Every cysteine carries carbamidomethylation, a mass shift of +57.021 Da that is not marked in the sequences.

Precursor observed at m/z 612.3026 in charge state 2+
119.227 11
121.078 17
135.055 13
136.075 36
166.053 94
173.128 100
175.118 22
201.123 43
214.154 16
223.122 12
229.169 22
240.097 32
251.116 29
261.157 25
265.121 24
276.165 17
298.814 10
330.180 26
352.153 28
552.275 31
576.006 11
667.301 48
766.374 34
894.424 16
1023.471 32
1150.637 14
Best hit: SLEQVDEFTR (high)
Theoretical neutral mass: 1222.5830 Da | Intensity explained: 45% | Bonds covered: 7 of 9 | Protein match: Cytochrome b559 subunit alpha (psbE, Q6YXL9) | Protein's organism: Physcomitrium patens | Observed mass: 1222.591 Da | Termini: one end was not made by the enzyme | Order not fixed by the main ion series: S1-L2, E7-F8
Assignments:
mz,ion
173.128,a2
175.118,y1
201.123,b2
276.165,y2
552.275,y4
667.301,y5
766.374,y6
894.424,y7
1023.471,y8

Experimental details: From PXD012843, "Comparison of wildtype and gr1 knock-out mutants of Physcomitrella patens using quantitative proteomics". Sample organism: Physcomitrium patens. Recorded for this sample: material: protonema; treatment: high light; time: 1 h; mixed genotypes: wild type background (plastid roGFP2 sensor line) and gr1 knockout. Digested with trypsin. Instrument and fragmentation method: Q Exactive, HCD.